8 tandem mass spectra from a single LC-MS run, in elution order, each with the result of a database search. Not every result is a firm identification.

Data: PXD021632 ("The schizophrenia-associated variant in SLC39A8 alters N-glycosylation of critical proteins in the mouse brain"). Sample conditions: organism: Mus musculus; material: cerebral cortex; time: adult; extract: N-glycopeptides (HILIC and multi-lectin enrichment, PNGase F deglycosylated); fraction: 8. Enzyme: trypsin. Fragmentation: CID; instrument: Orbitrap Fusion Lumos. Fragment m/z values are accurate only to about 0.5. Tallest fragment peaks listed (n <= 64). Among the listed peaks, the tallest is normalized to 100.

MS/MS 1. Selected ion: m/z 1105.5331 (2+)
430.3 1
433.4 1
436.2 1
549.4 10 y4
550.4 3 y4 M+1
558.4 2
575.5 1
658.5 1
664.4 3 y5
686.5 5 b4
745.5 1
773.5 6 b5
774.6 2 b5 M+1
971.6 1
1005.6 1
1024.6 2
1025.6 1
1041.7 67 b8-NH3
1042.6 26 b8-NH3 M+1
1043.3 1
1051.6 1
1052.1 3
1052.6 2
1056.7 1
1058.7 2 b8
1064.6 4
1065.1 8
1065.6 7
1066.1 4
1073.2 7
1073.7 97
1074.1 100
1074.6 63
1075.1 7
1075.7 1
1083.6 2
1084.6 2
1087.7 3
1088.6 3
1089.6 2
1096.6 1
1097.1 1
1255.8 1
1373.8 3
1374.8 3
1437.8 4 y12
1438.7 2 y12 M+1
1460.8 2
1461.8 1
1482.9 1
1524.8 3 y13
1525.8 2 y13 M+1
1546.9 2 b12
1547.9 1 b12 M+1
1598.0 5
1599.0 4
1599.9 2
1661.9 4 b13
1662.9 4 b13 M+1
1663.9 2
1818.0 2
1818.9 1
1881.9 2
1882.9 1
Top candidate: [TMT6plex]-VTQQSPTSM[Oxidation]NQVN[Deamidated]LTC[Carbamidomethyl]R
Probability correct: 0.90
Other candidates: [TMT6plex]-VTQQSPTSM[Oxidation]N[Deamidated]QVNLTC[Carbamidomethyl]R (0.05)
Localization is not certain.
Modified residues: a TMT 6/10/11-plex tag on the N-terminus, oxidation on M9, deamidation on N13 and carbamidomethylation on C16; Precursor mass error: -6.9 ppm; Matched intensity: 29%; Bond coverage: 5 of 16; Observed mass: 2209.052 Da

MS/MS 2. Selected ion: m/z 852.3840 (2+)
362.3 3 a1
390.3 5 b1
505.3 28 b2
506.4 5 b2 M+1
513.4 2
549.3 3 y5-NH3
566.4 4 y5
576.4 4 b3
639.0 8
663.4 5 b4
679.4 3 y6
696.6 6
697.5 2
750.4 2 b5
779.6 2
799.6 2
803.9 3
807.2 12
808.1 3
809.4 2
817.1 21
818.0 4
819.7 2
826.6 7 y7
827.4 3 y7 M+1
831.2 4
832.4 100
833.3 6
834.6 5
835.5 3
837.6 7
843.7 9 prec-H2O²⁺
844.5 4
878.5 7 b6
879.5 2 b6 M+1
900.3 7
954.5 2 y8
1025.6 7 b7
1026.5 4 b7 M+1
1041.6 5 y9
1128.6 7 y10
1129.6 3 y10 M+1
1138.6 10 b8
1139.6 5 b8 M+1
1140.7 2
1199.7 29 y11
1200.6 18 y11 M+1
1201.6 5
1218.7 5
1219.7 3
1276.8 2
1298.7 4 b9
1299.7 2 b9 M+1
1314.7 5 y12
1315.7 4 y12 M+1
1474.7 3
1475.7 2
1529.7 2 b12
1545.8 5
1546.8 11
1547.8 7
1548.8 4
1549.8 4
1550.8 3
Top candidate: [TMT6plex]-C[Carbamidomethyl]N[Deamidated]ASSQFLC[Carbamidomethyl]SSGR
Probability correct: 0.99
Modified residues: a TMT 6/10/11-plex tag on the N-terminus, carbamidomethylation on C1, deamidation on N2 and carbamidomethylation on C9; Precursor mass error: -4.2 ppm; Matched intensity: 43%; Bond coverage: 10 of 12; Observed mass: 1702.753 Da

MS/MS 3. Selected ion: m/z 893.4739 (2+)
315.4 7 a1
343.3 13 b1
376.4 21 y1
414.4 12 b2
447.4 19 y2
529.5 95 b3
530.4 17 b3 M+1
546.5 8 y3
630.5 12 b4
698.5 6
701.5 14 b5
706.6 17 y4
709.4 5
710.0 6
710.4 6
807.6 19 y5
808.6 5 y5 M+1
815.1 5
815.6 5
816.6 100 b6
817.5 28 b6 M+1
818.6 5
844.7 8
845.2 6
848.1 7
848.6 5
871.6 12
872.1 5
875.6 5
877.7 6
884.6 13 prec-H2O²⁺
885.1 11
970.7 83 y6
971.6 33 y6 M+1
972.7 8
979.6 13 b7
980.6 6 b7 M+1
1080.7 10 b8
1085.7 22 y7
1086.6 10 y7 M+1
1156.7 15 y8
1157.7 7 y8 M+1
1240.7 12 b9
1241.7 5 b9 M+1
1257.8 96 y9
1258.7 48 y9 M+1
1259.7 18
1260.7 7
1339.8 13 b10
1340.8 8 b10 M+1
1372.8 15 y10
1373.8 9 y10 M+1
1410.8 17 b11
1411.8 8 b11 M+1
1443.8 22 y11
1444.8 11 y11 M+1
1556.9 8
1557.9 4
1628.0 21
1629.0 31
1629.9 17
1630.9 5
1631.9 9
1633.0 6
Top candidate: [TMT6plex]-LADTAN[Deamidated]YTC[Carbamidomethyl]VAK[TMT6plex]
Probability correct: 0.99
Modified residues: a TMT 6/10/11-plex tag on the N-terminus, deamidation on N6, carbamidomethylation on C9 and a TMT 6/10/11-plex tag on K12; Precursor mass error: -2.9 ppm; Matched intensity: 79%; Bond coverage: 11 of 11; Observed mass: 1784.933 Da

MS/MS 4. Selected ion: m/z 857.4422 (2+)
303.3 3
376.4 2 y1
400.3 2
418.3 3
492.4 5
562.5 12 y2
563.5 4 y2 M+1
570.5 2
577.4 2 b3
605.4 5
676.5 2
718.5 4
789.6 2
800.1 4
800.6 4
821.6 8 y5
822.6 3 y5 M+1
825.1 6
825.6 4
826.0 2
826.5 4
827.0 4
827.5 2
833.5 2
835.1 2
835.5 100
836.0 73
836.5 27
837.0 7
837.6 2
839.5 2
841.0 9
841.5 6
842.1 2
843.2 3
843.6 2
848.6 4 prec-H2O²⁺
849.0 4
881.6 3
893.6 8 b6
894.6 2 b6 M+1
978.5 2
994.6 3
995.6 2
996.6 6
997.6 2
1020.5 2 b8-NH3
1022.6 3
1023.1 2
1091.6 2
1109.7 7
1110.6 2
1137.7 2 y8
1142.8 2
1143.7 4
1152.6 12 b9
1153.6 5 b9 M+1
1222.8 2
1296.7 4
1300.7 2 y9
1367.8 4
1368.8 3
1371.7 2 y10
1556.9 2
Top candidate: [TMT6plex]-IAYSNN[Deamidated]GSDWK[TMT6plex]
Probability correct: 0.60
Other candidates: none of these (0.40)
Observed mass: 1712.870 Da

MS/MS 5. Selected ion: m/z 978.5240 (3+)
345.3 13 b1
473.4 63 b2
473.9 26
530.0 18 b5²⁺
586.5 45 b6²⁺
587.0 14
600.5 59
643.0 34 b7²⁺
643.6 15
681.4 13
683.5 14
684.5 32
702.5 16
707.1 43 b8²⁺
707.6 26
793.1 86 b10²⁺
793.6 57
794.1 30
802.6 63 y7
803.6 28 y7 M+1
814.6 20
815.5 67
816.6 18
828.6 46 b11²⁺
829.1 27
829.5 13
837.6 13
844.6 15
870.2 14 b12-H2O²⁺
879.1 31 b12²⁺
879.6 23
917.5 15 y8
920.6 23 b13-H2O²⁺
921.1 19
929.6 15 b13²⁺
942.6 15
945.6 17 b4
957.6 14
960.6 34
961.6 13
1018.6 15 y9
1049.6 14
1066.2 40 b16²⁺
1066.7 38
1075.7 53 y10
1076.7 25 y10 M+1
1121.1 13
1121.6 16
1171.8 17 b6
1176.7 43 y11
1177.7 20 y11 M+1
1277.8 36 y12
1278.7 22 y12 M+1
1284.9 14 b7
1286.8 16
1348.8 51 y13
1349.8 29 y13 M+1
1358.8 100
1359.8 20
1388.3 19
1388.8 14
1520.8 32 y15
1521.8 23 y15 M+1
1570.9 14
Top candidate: [TMT6plex]-DQK[TMT6plex]DLILQGDATTGTDGNLELTR via the M+1 peak
Probability correct: 0.99
Modified residues: a TMT 6/10/11-plex tag on the N-terminus and a TMT 6/10/11-plex tag on K3; Matched intensity: 53%; Bond coverage: 14 of 22; Observed mass: 2932.550 Da (M+1 peak)

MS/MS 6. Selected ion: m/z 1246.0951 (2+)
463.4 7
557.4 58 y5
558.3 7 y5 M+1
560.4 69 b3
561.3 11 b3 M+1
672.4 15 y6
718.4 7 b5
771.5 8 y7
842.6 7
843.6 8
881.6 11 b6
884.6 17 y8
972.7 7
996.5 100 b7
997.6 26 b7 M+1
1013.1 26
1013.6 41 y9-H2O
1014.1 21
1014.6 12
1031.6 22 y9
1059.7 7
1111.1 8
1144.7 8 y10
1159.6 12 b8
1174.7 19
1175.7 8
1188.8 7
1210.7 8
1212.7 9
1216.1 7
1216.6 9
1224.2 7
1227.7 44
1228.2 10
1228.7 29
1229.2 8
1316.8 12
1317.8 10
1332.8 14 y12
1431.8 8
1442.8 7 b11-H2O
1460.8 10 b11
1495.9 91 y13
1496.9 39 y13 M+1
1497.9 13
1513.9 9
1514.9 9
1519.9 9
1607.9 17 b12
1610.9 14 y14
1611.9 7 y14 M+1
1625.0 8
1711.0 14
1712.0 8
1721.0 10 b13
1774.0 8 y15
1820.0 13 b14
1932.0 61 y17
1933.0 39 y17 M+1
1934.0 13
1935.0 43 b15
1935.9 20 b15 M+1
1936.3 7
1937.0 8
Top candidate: [TMT6plex]-NTDGTYN[Deamidated]YTSLFLVN[Deamidated]SSAHR
Probability correct: 0.99
Modified residues: a TMT 6/10/11-plex tag on the N-terminus, deamidation on N7 and deamidation on N15; Precursor mass error: -4.4 ppm; Matched intensity: 67%; Bond coverage: 11 of 19; Observed mass: 2490.176 Da

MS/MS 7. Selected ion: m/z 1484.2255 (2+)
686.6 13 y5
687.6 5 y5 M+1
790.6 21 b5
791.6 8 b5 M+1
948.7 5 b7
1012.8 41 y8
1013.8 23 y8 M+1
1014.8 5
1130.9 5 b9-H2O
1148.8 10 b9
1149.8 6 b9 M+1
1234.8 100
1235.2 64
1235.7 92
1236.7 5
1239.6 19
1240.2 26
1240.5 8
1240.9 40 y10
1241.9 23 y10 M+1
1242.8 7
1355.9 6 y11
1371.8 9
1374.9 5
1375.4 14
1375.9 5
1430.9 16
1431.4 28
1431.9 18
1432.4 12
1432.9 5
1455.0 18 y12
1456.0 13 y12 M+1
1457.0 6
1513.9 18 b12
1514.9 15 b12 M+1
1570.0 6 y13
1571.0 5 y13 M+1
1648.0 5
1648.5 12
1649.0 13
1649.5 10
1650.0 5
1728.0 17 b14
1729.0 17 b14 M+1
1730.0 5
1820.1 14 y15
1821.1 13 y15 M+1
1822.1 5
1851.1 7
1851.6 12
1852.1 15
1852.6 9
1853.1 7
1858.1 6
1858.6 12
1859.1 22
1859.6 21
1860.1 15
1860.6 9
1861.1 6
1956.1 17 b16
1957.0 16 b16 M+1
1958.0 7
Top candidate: [TMT6plex]-YPNADSATVSYDVDLDNVLPEWVR
Probability correct: 0.90
Modified residues: a TMT 6/10/11-plex tag on the N-terminus; Precursor mass error: -4.6 ppm; Matched intensity: 37%; Bond coverage: 9 of 23; Observed mass: 2966.436 Da

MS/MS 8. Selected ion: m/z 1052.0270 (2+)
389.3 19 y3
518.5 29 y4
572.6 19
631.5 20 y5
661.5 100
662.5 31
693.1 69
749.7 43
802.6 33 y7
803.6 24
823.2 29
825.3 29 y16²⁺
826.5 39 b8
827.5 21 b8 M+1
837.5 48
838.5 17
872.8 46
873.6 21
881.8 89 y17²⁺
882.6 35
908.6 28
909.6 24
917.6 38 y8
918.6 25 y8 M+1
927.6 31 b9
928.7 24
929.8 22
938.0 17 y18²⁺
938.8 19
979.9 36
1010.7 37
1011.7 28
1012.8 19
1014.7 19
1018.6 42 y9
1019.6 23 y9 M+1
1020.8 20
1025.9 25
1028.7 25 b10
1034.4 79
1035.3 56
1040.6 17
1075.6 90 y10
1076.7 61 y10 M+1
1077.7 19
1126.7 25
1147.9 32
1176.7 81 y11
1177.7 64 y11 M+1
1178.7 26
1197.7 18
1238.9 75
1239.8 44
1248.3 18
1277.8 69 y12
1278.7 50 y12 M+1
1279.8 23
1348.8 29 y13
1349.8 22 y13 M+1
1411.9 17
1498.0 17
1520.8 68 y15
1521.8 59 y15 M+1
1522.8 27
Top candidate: DLILQGDATTGTDGNLELTR
Probability correct: 0.99
Modified residues: none; Precursor mass error: -4.6 ppm; Matched intensity: 46%; Bond coverage: 14 of 19; Observed mass: 2102.039 Da